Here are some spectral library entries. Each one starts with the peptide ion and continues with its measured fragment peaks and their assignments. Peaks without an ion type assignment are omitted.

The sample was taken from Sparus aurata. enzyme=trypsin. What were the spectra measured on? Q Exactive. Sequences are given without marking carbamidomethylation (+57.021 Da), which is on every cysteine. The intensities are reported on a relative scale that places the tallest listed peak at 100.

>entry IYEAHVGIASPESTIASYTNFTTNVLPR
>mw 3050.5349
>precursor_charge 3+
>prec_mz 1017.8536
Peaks
227.102|17 = int(PE) / 249.160|9 = a(2) / 272.171|100 = y(2) / 277.154|12 = b(2) / 296.124|8 = int(SPE-H2O) / 314.135|9 = int(SPE)
379.161|21 = int(YTN) / 385.255|60 = y(3) / 484.325|11 = y(4) / 598.366|21 = y(5) / 614.292|8 = b(5) / 699.414|28 = y(6)
713.361|34 = b(6) / 719.356|12 = b(14)-H2O++ / 719.855|14 = b(14)-H2O++ iso1 / 770.380|14 = b(7) / 800.464|58 = y(7) / 883.462|23 = b(8)
947.527|35 = y(8) / 954.500|22 = b(9) / 1023.523|23 = b(10)-H2O / 1041.536|46 = b(10) / 1061.578|44 = y(9) / 1162.619|79 = y(10)
1267.626|20 = b(12) / 1325.679|29 = y(11) / 1394.698|10 = y(12)-H2O / 1412.720|50 = y(12) / 1437.687|18 = b(14)-H2O / 1466.731|22 = y(13)-NH3
1483.752|59 = y(13) / 1568.793|23 = b(15)
Posterior probability: 99%